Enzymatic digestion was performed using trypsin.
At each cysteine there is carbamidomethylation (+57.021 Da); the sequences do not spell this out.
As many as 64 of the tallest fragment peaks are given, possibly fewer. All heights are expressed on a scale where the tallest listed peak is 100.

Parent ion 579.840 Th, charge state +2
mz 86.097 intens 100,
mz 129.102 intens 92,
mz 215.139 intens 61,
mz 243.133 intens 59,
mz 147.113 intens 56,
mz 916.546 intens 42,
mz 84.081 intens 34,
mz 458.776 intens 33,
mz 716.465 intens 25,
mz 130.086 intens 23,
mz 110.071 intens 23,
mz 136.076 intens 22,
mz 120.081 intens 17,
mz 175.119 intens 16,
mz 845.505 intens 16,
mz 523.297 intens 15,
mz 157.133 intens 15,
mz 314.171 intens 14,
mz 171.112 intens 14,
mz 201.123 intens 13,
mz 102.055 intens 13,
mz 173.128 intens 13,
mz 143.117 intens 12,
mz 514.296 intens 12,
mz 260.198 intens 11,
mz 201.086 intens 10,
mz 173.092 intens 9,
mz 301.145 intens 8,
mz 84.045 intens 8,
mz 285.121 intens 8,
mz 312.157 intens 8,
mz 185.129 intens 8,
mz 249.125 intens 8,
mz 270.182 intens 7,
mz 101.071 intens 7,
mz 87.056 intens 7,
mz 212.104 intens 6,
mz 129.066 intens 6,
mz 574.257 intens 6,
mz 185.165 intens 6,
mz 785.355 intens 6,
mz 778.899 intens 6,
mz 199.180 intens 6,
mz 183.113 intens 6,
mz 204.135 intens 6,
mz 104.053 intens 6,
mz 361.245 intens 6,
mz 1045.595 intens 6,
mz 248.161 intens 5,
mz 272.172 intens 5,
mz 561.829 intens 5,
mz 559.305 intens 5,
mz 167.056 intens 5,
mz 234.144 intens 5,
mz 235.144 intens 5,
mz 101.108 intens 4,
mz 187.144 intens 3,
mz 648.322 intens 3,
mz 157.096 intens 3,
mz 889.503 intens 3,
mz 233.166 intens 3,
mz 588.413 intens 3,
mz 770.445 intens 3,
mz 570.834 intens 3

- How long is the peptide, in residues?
  A total of 11 residues.

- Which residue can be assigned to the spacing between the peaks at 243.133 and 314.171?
  Here the gap is 71.038, a match for alanine (A) with its residue mass of 71.037.

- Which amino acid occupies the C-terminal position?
  The residue is lysine (K).

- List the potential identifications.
  LEAEGAKVTLK
How sure: firm, 99%
Not ruled out: none close

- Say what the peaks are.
    147.11 y1
  260.20 y2
  361.25 y3
  588.41 y5
  716.47 y7
  845.51 y8
  916.55 y9
  458.78 y9 2+
  1045.60 y10
  523.30 y10 2+
  243.13 b2
  314.17 b3
  129.10 y1-H2O
  130.09 y1-NH3
  514.30 y10-H2O 2+
  215.14 a2
  570.83 p-H2O 2+
  101.07 GA-CO internal
  129.07 GA internal
  173.09 EA-CO internal
  173.13 VT-CO internal
  183.11 VT-H2O internal
  201.09 EA internal
  201.12 VT internal
  84.05 immonium E-H2O
  84.08 immonium K-NH3
  86.10 immonium L/I
  101.11 immonium K
  102.06 immonium E

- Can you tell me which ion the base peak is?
  For m/z 86.097, the assignment is immonium L/I: the immonium ion of leucine or isoleucine.

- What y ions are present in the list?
  y1, y2, y3, y5, y7, y8, y9 and y10.

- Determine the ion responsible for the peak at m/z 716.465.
  At m/z 716.465 the ion is y7, which denotes the last 7 residues (GAKVTLK), charge 1+.

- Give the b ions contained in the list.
  b2 and b3.